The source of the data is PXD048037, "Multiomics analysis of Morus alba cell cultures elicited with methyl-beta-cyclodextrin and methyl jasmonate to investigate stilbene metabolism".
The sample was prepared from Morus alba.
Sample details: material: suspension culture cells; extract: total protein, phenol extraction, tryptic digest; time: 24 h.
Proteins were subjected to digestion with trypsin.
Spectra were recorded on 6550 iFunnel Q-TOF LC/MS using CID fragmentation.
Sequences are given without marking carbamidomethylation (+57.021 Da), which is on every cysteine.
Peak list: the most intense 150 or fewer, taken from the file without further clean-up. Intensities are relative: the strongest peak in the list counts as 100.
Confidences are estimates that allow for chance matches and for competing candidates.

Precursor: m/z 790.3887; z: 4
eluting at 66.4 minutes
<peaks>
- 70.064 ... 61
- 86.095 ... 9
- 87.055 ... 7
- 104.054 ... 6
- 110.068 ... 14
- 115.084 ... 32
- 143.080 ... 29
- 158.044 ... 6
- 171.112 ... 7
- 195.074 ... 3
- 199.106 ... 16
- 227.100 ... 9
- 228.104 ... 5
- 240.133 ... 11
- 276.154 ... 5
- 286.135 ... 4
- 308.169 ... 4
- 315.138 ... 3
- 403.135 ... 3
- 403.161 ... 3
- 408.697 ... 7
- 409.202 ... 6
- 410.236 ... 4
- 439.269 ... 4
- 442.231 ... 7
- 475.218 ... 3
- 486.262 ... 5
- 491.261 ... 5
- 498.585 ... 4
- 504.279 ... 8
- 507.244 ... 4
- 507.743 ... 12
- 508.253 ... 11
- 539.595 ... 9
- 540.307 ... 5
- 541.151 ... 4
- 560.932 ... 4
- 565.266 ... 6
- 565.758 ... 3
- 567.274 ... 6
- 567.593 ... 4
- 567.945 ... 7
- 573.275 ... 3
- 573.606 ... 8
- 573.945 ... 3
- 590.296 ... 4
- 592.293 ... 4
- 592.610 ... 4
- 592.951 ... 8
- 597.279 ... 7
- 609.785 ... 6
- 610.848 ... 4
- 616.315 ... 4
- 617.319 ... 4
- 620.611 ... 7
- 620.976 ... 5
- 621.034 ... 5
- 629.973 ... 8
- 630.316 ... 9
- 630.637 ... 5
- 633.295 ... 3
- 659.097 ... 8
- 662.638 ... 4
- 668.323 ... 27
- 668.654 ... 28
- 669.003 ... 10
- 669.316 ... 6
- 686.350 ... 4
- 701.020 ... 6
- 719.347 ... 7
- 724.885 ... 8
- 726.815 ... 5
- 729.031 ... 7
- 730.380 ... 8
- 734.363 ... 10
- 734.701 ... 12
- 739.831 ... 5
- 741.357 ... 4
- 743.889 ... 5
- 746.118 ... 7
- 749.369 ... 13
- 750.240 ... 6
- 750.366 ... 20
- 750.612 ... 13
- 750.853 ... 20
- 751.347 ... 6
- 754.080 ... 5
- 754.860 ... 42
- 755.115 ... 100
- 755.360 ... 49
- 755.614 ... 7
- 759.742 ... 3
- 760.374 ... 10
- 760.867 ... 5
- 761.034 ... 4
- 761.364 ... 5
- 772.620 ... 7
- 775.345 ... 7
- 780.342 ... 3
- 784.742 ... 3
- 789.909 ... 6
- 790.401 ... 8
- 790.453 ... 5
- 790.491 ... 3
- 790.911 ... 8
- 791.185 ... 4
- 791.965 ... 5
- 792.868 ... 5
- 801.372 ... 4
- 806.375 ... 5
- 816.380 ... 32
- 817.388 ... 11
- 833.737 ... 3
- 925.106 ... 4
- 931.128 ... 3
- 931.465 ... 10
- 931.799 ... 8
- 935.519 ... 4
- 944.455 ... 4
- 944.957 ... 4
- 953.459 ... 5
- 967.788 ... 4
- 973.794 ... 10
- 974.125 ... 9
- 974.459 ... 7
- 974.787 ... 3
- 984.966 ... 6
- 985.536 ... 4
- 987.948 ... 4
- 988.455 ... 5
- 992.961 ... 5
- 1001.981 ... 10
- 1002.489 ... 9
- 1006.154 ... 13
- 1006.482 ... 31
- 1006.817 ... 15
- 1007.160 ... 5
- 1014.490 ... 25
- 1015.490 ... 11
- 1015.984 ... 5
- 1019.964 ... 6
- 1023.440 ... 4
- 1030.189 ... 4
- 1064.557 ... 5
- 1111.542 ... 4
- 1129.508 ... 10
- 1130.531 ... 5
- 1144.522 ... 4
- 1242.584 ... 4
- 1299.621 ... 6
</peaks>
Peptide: AAPEGSFVLLHGCAHNPTGIDPTPEQWEK
How sure: 0.90
Modified residues: only the fixed ones
Molecular formula: C140H208N38O44S
Precursor error: +10.4 ppm
Backbone bonds with an ion: 15 of 28
Residues whose order the peaks leave open: E4-F7, V8-L10, H11-H15, P17-T18, P22-T23, Q26-W27, E28-K29
What each peak is:
70.064  imm(P)
86.095  imm(L/I)
87.055  imm(N)
110.068  imm(H)
143.080  b_2
240.133  b_3
276.154  y_2
308.169  internal LHG
408.697  y_6++
409.202  y_6++ M+1
507.743  y_8++
565.266  y_9++
573.275  y_4-NH3
590.296  y_4
719.347  y_5
741.357  b_8-H2O
749.369  y_13++
754.860  y_27++++
755.115  y_27++++ M+1
755.360  y_27++++ M+2
755.614  y_27++++ M+3
772.620  y_28++++
806.375  y_14++
816.380  y_6
817.388  y_6 M+1
833.737  y_22+++
973.794  y_26+++
974.125  y_26+++ M+1
974.459  y_26+++ M+2
974.787  y_26+++ M+3
985.536  b_10
1006.154  y_27+++
1006.482  b_20-H2O++
1014.490  y_8
1015.490  y_8 M+1
1129.508  y_9
1242.584  y_10
1299.621  y_11